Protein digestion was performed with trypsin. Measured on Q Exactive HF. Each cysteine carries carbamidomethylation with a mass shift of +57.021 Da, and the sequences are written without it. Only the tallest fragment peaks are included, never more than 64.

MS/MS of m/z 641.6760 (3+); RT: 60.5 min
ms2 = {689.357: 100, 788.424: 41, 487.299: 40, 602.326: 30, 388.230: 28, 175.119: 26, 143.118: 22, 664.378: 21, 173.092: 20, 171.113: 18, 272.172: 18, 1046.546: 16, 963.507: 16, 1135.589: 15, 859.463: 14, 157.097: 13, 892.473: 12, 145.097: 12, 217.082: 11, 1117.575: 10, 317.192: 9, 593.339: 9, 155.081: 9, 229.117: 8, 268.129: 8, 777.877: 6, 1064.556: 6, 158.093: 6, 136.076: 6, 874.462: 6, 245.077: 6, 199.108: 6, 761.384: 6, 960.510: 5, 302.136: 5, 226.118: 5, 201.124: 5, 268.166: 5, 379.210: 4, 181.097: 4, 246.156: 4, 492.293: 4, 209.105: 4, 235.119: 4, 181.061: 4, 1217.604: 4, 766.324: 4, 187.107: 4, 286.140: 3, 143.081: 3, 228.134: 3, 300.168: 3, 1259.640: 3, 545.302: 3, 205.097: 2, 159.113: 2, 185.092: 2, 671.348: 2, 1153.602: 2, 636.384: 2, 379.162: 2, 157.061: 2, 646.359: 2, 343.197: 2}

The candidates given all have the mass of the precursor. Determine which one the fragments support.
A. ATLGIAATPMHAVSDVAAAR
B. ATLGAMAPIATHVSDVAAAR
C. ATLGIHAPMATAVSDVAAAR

C: ATLGIHAPMATAVSDVAAAR.

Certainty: 99%
Interpreted peaks: 689.357 [y7+] | 788.424 [y8+] | 487.299 [y5+] | 602.326 [y6+] | 388.230 [y4+] | 175.119 [y1+] | 143.118 [internal-LG-CO] | 664.378 [b7+] | 173.092 [b2+] | 171.113 [internal-LG] | 1046.546 [b11-H2O+] | 963.507 [b10+] | 1135.589 [b12+] | 859.463 [y9+] | 892.473 [b9+] | 145.097 [a2+] | 1117.575 [b12-H2O+] | 317.192 [y3+] | 593.339 [b6+] | 155.081 [b2-H2O+] | 1064.556 [b11+] | 158.093 [y1-NH3+] | 874.462 [b9-H2O+] | 960.510 [y10+] | 302.136 [internal-VSD] | 268.166 [b3-H2O+] | 379.210 [internal-GIHA] | 246.156 [y2+] | 209.105 [internal-HA] | 187.107 [internal-VS] | 286.140 [internal-DVA] | 143.081 [internal-AA] | 300.168 [y3-NH3+] | 1259.640 [y13+] | 159.113 [internal-VS-CO] | 671.348 [y7-H2O+] | 636.384 [a7+] | 343.197 [b4+]